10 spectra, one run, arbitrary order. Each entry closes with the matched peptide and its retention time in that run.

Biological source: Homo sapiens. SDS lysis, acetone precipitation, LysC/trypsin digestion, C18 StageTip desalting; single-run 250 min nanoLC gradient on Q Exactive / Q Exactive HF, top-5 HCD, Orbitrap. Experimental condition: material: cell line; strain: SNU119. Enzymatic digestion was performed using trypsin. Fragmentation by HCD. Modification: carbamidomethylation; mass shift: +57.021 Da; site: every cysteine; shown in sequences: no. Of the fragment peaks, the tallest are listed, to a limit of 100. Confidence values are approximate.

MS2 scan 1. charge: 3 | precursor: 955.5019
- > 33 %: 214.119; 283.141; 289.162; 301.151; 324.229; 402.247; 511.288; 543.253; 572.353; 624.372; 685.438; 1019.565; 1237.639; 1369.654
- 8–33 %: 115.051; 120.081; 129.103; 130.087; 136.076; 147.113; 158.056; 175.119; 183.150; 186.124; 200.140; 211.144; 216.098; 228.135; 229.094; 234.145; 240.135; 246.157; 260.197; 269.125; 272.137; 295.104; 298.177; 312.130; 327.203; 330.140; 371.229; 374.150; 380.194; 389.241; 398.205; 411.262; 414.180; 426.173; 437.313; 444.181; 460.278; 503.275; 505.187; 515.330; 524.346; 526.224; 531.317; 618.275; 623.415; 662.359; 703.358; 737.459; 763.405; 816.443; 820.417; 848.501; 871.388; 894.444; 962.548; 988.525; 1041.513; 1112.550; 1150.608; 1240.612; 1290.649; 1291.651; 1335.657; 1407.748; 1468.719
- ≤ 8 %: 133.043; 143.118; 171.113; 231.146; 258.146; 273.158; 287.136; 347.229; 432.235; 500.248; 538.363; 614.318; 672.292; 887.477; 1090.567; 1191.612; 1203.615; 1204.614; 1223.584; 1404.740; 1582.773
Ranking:
#1 (+43.01)-AVSPLLLTTTNSSEGLSMGNYIGLINR: 0.99
Peak labels:
115.05	b1
136.08	imm(Y)
143.12	int GL-CO
171.11	int GL
175.12	y1
183.15	int PL-CO
186.12	a2
200.14	int IN-CO
211.14	int PL
214.12	b2
216.10	int TN
228.14	int IN
240.14	int GLS-H2O
258.15	int GLS
272.14	y2-NH3
273.16	a3
283.14	b3-H2O
289.16	y2
298.18	int SPL
301.15	b3
324.23	int PLL
380.19	b4-H2O
398.21	b4
402.25	y3
411.26	int SPLL
437.31	int PLLL
511.29	b5
515.33	y4
538.36	int PLLLT
572.35	y5
624.37	b6
685.44	y6
737.46	b7
848.50	y7
962.55	y8
1019.57	y9
1112.55	y21-NH3 2+
1150.61	y10
1237.64	y11
1407.75	y13
RT (min): 249.5

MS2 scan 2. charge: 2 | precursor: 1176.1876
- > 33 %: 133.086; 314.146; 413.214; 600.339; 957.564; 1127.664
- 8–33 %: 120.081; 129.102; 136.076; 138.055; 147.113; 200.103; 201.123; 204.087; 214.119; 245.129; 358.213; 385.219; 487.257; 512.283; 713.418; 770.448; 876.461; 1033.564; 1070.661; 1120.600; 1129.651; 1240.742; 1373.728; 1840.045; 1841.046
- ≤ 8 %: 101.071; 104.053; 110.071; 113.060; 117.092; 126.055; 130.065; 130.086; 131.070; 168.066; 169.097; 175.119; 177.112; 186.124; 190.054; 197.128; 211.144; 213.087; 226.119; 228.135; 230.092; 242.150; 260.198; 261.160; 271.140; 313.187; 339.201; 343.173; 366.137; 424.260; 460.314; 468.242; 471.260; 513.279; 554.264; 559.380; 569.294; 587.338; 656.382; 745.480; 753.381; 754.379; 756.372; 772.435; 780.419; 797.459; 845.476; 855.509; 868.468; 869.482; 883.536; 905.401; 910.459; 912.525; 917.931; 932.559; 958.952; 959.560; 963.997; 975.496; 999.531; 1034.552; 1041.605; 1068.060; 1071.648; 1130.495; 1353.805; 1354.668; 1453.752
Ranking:
#1 (+43.01)-GVNVVPFLELIGLPDSVVSILK: 0.99
Peak labels:
120.08	imm(F)
129.10	y1-H2O
130.09	y1-NH3
147.11	y1
186.12	int VN-CO
197.13	int VP
200.10	b2
201.12	int SI
211.14	int LP
213.09	int PD
214.12	int VN
245.13	int PF
260.20	y2
261.16	int FL
313.19	int VNV
314.15	b3
358.21	int PFL
385.22	a4
413.21	b4
460.31	y4
487.26	int PFLE
512.28	b5
559.38	y5
600.34	int PFLEL
713.42	int PFLELI
745.48	y7
869.48	b8
957.56	y9
1070.66	y10
1127.66	y11
1240.74	y12
RT (min): 261.0

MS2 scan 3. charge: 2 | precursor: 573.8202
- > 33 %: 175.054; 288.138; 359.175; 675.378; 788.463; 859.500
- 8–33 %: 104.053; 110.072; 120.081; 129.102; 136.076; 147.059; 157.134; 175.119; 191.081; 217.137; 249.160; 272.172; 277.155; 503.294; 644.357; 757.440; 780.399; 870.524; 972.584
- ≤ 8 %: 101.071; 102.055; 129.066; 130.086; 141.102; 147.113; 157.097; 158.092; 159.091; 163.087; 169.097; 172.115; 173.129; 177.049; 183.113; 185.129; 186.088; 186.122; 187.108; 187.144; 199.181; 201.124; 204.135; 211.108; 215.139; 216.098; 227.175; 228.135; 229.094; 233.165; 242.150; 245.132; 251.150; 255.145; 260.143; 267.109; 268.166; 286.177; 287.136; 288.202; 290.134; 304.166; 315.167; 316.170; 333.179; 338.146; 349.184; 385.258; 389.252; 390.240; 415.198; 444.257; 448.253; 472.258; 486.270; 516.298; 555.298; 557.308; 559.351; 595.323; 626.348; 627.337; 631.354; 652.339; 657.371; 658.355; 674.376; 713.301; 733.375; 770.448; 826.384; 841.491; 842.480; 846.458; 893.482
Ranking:
#1 (+43.01)-MLAITANTLR: 0.99
Peak labels:
104.05	imm(M)
147.06	a1
157.13	int LA-CO
158.09	y1-NH3
175.05	b1
175.12	y1
185.13	int LA
186.09	int AN
187.14	int IT-CO
215.14	int IT
216.10	int NT
260.14	a2
268.17	int AIT-H2O
286.18	int AIT
287.14	int TAN
288.14	b2
288.20	y2
359.18	b3
389.25	y3
472.26	b4
486.27	y4-NH3
503.29	y4
555.30	b5-H2O
557.31	y5-NH3
657.37	y6-H2O
658.36	y6-NH3
675.38	y6
770.45	y7-H2O
788.46	y7
841.49	y8-H2O
842.48	y8-NH3
859.50	y8
972.58	y9
RT (min): 216.3

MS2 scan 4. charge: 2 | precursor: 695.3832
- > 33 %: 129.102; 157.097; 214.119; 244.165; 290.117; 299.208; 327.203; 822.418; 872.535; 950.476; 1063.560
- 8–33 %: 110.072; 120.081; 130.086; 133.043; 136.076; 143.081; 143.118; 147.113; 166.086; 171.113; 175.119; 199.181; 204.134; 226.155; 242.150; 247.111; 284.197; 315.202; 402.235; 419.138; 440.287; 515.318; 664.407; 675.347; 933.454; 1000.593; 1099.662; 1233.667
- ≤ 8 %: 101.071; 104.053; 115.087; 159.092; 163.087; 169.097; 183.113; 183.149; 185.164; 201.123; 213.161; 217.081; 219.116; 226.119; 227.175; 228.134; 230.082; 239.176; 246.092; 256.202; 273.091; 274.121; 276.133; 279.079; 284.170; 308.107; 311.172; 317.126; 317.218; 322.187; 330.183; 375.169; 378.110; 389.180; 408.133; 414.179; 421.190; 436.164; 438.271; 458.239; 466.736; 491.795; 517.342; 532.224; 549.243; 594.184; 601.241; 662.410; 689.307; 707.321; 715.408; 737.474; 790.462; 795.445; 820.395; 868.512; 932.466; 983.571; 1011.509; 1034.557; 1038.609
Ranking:
#1 (+43.01)-IGLIQFCLSAPK: 0.99
Peak labels:
101.07	imm(Q)
120.08	imm(F)
129.10	a1
130.09	y1-NH3
133.04	imm(C(cam))
143.12	int GL-CO
147.11	y1
157.10	b1
169.10	int AP
171.11	int GL
183.11	int LS-H2O
199.18	int LI-CO
201.12	int LS
214.12	b2
226.16	y2-H2O
227.18	int LI
242.15	int IQ
244.17	y2
274.12	int CL
276.13	int QF
284.20	int GLI
299.21	a3
308.11	int FC
315.20	y3
327.20	b3
402.24	y4
421.19	int FCL
436.16	int QFC
440.29	b4
466.74	y8-H2O 2+
515.32	y5
675.35	y6
715.41	b6
822.42	y7
932.47	y8-H2O
933.45	y8-NH3
950.48	y8
1063.56	y9
1233.67	y11
RT (min): 245.6

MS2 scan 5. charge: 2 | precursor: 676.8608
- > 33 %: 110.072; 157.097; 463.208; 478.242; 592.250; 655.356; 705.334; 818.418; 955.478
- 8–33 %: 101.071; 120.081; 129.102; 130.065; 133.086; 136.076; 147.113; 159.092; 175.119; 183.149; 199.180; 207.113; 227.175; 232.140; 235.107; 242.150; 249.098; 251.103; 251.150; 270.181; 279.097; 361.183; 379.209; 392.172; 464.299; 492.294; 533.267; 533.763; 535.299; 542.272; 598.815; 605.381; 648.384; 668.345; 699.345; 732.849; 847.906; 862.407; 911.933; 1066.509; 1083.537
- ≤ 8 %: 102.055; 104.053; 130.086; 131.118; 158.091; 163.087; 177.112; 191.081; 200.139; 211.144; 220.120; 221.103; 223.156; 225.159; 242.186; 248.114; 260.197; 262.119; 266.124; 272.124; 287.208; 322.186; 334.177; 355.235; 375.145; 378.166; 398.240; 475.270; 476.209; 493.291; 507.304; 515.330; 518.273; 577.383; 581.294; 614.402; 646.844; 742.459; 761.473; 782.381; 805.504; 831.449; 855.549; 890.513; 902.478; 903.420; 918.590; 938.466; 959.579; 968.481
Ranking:
#1 (+43.01)-LLQHLLEACGR: 0.99
Peak labels:
101.07	imm(Q)
102.06	imm(E)
110.07	imm(H)
129.10	a1
157.10	b1
158.09	y1-NH3
175.12	y1
199.18	int LL-CO
223.16	int HL-CO
227.18	int LL
232.14	y2
242.15	int LQ
242.19	a2
251.15	int HL
266.12	int QH
270.18	b2
375.15	y3-NH3
379.21	int LQH
392.17	y3
398.24	b3
463.21	y4
478.24	y8 2+
492.29	int LQHL
507.30	a4
518.27	b4-NH3
533.27	y9-H2O 2+
533.76	y9-NH3 2+
535.30	b4
542.27	y9 2+
581.29	b10-NH3 2+
592.25	y5
598.82	y10 2+
648.38	b5
668.35	p-NH3 2+
705.33	y6
761.47	b6
818.42	y7
890.51	b7
955.48	y8
1066.51	y9-NH3
1083.54	y9
RT (min): 240.5

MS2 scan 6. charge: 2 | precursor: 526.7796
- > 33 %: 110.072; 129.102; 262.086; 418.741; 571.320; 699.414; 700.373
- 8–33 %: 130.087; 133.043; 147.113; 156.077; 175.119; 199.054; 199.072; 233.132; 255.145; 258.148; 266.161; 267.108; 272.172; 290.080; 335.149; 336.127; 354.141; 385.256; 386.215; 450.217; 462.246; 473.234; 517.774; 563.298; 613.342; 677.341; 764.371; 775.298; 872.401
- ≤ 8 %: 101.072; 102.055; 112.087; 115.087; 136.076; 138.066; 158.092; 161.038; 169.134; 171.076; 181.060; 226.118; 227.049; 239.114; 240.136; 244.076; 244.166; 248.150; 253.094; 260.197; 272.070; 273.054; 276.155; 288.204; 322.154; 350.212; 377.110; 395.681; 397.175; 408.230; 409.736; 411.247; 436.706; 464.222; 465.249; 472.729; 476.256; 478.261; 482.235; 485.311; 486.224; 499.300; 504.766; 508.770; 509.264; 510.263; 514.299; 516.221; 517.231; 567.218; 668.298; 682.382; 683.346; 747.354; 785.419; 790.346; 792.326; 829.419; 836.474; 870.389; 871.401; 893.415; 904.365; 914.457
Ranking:
#1 TDHKGELPR: 0.99
Peak labels:
102.06	imm(E)
110.07	imm(H)
112.09	imm(R-NH3)
158.09	y1-NH3
175.12	y1
199.07	b2-H2O
253.09	int DH
255.15	y2-NH3
266.16	int HK
272.17	y2
336.13	b3-H2O
350.21	y6 2+
354.14	b3
385.26	y3
409.74	y7-H2O 2+
418.74	y7 2+
464.22	b4-H2O
476.26	y8 2+
482.24	b4
514.30	y4
517.77	p-H2O 2+
571.32	y5
668.30	b6
699.41	y6
836.47	y7
RT (min): 27.0

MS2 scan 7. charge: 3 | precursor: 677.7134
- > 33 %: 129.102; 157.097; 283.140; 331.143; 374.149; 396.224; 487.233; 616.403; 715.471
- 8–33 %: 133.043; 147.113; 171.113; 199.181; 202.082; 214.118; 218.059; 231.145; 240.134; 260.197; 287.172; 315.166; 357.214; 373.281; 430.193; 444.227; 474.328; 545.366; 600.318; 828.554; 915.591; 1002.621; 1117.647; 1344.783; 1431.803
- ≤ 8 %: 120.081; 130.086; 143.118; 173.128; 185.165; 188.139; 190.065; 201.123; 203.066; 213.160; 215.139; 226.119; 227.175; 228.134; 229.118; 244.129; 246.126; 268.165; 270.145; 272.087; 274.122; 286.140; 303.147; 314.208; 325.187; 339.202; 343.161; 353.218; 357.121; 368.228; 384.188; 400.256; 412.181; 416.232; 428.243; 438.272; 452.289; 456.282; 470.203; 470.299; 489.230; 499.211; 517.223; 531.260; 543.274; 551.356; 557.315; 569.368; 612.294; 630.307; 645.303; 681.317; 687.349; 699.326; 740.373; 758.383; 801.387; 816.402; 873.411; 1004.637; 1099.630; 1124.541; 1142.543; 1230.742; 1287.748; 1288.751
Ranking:
#1 (+43.01)-IGCLLSGGLDSSLVAATLLK: 0.99
Peak labels:
129.10	a1
130.09	y1-NH3
133.04	imm(C(cam))
143.12	int GL-CO
147.11	y1
157.10	b1
171.11	int GL
173.13	int LS-CO
185.17	int LV-CO
190.07	int GC-CO
199.18	int LL-CO
201.12	int LS
202.08	int SGG
203.07	int DS
213.16	int LV
214.12	b2
215.14	int TL
218.06	int GC
226.12	int AAT-H2O
227.18	int LL
228.13	int GGL
229.12	int LD
244.13	int AAT
246.13	int CL-CO
260.20	y2
274.12	int CL
286.14	int GLD
314.21	int LLS
315.17	int LSGG
331.14	int GCL
343.16	int GGLD
357.21	int AATL
373.28	y3
374.15	b3
444.23	int GCLL
474.33	y4
487.23	b4
545.37	y5
600.32	b5
616.40	y6
687.35	b6
715.47	y7
801.39	b8
828.55	y8
915.59	y9
1002.62	y10
1099.63	y11-H2O
1117.65	y11
1287.75	y13
1288.75	y13 isotope
1344.78	y14
1431.80	y15
RT (min): 257.4

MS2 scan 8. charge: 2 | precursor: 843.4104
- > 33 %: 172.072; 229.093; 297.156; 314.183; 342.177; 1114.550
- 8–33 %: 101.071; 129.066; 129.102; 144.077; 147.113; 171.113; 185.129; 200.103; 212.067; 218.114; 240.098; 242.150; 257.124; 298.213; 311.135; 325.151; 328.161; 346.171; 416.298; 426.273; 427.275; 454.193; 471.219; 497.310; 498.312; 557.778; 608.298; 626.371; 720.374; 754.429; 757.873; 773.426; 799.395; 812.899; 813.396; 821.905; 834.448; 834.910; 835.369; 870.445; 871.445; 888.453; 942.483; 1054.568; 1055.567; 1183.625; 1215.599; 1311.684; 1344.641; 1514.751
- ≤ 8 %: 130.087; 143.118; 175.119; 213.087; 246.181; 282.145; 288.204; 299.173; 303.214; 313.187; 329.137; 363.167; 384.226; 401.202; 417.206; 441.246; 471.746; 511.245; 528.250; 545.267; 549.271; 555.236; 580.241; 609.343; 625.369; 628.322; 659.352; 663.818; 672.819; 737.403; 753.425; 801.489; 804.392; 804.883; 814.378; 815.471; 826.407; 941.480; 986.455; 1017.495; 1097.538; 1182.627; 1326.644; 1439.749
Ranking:
#1 (+43.01)-QGIETPEDQNDLRK: 0.99
Peak labels:
101.07	imm(Q)
129.10	y1-H2O
130.09	y1-NH3
143.12	int GI-CO
144.08	a1
147.11	y1
171.11	int GI
172.07	b1
212.07	b2-NH3
229.09	b2
303.21	y2
314.18	a3
325.15	b3-NH3
342.18	b3
401.20	int GIET
416.30	y3
454.19	b4-NH3
471.22	b4
555.24	b5-NH3
557.78	y9 2+
608.30	y10 2+
663.82	y11-H2O 2+
672.82	y11 2+
757.87	y13 2+
773.43	y6
870.45	y7-H2O
871.45	y7-H2O isotope
888.45	y7
1017.50	y8
1114.55	y9
1215.60	y10
1344.64	y11
1514.75	y13
RT (min): 78.9

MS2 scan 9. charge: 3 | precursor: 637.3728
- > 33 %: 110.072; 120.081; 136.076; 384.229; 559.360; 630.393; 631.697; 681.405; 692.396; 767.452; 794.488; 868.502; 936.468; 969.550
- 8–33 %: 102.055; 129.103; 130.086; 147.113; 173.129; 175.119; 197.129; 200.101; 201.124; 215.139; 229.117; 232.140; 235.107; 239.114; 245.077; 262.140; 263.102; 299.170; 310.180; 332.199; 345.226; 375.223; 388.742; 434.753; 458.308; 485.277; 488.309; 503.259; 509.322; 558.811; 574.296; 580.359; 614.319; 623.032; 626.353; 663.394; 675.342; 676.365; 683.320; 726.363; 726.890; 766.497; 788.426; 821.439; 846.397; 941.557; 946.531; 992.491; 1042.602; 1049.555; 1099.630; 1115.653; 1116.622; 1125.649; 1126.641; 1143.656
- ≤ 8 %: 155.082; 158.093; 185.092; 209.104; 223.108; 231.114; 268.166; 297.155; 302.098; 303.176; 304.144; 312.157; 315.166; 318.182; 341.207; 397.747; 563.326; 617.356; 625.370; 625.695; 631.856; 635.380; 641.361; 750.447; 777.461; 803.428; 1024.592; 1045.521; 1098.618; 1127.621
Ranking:
#1 (+43.01)-RLPVATIFTTHATLLGR: 0.99
Peak labels:
110.07	imm(H)
120.08	imm(F)
158.09	y1-NH3
175.12	y1
197.13	int PV
209.10	int HA
215.14	int TI
232.14	y2
239.11	int TH
268.17	int PVA
332.20	b6-H2O 2+
341.21	b6 2+
345.23	y3
375.22	y7-H2O 2+
384.23	y7 2+
388.74	b7-H2O 2+
397.75	b7 2+
434.75	y8 2+
458.31	y4
485.28	y9 2+
509.32	b4
558.81	y10 2+
559.36	y5
563.33	b5-NH3
580.36	b5
630.39	y6
631.70	p-NH3 3+
631.86	b11-H2O 2+
663.39	b6-H2O
681.41	b6
692.40	y13-H2O 2+
726.89	b13 2+
766.50	a7
767.45	y7
777.46	b7-NH3
794.49	b7
868.50	y8
941.56	b8
969.55	y9
1024.59	b9-H2O
1042.60	b9
1098.62	y10-H2O
1099.63	y10-H2O isotope
1115.65	a10
1116.62	y10
1125.65	b10-H2O
1126.64	b10-NH3
1143.66	b10
RT (min): 227.0

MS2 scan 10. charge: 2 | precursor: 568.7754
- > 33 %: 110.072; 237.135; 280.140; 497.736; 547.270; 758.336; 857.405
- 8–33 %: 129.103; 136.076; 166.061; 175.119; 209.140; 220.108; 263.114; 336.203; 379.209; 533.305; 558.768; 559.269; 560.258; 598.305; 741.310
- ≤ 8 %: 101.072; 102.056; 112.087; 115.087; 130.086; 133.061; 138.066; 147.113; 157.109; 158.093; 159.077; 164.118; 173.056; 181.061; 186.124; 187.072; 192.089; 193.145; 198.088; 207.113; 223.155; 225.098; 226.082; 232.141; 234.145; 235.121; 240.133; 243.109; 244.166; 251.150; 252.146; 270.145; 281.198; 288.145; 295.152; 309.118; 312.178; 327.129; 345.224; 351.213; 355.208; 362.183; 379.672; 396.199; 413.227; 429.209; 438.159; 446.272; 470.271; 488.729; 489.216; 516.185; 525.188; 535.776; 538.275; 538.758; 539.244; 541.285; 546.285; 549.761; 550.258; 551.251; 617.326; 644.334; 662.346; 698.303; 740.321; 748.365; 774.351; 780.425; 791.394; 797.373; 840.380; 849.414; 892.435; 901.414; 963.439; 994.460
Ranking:
#1 (+43.01)-VHVCGQTHR: 0.99
Peak labels:
101.07	imm(Q)
110.07	imm(H)
112.09	imm(R-NH3)
115.09	a1
157.11	y1-H2O
158.09	y1-NH3
175.12	y1
209.14	int HV-CO
237.14	int HV
252.15	a2
280.14	b2
295.15	y2-NH3
312.18	y2
351.21	a3
379.21	b3
379.67	y6 2+
396.20	y3-NH3
413.23	y3
429.21	y7 2+
488.73	y8-H2O 2+
497.74	y8 2+
539.24	b4
541.29	y4
560.26	p-NH3 2+
598.31	y5
740.32	y6-H2O
741.31	y6-NH3
758.34	y6
840.38	y7-NH3
857.41	y7
994.46	y8
RT (min): 33.7